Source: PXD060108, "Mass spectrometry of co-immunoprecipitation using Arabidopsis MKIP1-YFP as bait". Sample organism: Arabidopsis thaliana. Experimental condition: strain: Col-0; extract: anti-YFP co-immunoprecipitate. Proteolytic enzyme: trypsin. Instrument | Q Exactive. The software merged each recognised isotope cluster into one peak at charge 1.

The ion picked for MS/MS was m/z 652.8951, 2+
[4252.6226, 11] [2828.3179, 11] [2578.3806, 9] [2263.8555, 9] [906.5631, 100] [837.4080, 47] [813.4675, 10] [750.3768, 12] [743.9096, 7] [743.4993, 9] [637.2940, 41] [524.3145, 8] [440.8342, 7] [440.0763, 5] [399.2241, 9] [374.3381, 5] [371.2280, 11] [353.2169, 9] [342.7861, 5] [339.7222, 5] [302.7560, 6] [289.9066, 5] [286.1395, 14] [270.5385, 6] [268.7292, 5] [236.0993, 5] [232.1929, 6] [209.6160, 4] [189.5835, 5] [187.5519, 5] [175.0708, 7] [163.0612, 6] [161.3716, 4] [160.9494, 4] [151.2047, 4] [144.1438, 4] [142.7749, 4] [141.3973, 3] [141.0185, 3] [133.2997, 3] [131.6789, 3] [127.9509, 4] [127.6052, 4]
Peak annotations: {"y7+": 743.4993, "y8+ +Y": 906.5631, "b3+ +LDG": 286.1395, "b4+ +I": 399.2241, "a4+": 371.2280}
Match: LDGIYALLIVSK, strong, 90%
Formula: C62H105N13O17; Calculated mass: 1303.7751 Da; Precursor mass error: +0.4 ppm; Bond coverage: 3 of 11; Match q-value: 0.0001; Observed mass: 1303.776 Da; Order not fixed by the main ion series: L1-G3, A6-K12